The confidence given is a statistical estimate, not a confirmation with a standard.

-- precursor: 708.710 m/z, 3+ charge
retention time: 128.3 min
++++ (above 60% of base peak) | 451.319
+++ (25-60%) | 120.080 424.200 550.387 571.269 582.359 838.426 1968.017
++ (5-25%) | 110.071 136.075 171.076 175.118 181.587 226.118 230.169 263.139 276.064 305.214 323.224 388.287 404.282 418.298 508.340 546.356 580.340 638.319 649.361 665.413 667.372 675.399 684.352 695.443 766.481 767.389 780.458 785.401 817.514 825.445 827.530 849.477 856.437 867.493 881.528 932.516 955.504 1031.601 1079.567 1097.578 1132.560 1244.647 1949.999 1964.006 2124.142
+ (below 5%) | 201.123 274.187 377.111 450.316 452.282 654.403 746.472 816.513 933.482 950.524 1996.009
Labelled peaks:
- y1 +K(+304.21), 451.319
- y2 +V, 550.387
- y3 +D, 665.413
- y4 +C(+57.02), 825.445
- b3 +(+42.01)-MLH, 424.200
- b4 +F, 571.269
- b5 +L, 684.352
- b6 +T, 785.401
- b7 +A, 856.437
- b8 +V, 955.504
- b6-H2O, 767.389
- b7-H2O, 838.426
- int C(+57.02)D, 276.064
- int TC(+57.02)D, 377.111
- imm(H), 110.071
- imm(F), 120.080
- cleaved tag, 305.214
Assignment: (+42.01)-MLHFLTAVVGSTC(+57.02)DVK(+304.21)
Match confidence: secure
Elemental formula: C88[13C]7H155N21[15N]2O27S2
Matched intensity: 50%
Bond coverage: 10 of 15
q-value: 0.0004
Taxon: Mus musculus

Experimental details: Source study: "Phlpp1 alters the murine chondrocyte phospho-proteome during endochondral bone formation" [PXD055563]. Organism(s): Mus musculus. Sample conditions: material: chondrocytes; extract: total protein (unenriched); fraction: 11. The enzyme used for digestion was trypsin. For these measurements the instrument was Orbitrap Fusion Lumos.